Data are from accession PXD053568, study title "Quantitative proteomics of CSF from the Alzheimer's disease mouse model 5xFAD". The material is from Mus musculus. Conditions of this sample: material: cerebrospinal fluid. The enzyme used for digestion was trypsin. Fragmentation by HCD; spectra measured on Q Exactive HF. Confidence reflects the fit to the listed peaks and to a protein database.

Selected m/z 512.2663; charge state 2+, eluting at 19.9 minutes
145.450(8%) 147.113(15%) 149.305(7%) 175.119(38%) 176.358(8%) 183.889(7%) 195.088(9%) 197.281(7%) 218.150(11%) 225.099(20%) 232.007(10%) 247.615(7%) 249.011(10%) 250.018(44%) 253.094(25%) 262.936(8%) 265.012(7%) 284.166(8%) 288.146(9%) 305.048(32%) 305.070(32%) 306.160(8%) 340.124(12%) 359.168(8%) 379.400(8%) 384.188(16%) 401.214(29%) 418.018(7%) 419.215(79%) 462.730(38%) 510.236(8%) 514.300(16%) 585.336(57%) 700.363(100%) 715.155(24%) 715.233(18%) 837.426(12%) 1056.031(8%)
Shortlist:
#1 VSHDALPER (99%)
PTMs: none
Calculated monoisotopic mass: 1022.5145 Da
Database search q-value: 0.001
Residues the ladder does not order: P7-E8
Identified fragments: y1 = 175.119, internal-SH = 225.099, internal-HD = 253.094, y5-H2O++ = 284.166, b3-H2O = 306.160, internal-SHD = 340.124, y3-NH3 = 384.188, y3 = 401.214, y7++ = 419.215, y8++ = 462.730, b5 = 510.236, y4 = 514.300, y5 = 585.336, y6 = 700.363, y7 = 837.426